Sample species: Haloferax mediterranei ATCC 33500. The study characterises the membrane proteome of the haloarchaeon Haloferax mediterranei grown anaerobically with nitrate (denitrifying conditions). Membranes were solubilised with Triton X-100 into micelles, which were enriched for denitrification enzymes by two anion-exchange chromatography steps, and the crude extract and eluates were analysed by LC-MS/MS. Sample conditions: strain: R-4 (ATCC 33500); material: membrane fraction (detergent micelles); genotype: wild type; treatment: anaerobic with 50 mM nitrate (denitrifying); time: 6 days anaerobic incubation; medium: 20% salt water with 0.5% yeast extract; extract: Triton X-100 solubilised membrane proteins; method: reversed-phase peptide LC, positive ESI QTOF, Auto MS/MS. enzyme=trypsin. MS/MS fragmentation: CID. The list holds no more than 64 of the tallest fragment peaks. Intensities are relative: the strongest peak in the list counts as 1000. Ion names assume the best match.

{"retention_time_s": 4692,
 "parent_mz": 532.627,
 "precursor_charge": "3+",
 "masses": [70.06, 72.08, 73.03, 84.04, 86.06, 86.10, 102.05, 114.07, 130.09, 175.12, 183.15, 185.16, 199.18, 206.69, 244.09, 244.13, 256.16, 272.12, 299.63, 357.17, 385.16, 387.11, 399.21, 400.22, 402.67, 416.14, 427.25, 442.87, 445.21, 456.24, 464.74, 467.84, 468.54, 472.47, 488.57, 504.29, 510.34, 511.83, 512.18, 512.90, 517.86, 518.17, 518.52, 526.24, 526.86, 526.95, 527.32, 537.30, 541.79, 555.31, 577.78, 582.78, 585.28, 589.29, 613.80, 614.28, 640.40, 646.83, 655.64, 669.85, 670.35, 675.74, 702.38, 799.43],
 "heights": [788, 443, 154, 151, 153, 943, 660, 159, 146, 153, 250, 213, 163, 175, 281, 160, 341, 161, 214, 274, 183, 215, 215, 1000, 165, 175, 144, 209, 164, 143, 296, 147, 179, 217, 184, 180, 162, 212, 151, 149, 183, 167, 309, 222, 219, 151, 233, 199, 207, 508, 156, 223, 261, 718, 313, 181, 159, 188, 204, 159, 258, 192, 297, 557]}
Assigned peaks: immonium P (70.06), immonium V (72.08), immonium L/I (86.10), immonium E (102.05), y1 (175.12), a2 (185.16), internal-DGA (244.09), internal-VDG (272.12), y7(2+) (400.22), b4 (427.25), y8(2+) (464.74), p-17(3+) (526.95), b6-18 (537.30), b6 (555.31), y5 (589.29), y6 (702.38), y7 (799.43)
Possible peptides:
1) VLVDGAIEPLGDELR (almost certain)
PTMs: none
Chemical formula: C70H118N18O24
Monoisotopic mass: 1594.8566 Da
Cleavages seen: 7 of 14
Neutral mass: 1594.859 Da
Order taken from the database: V1-D4, G5-A6, G11-L14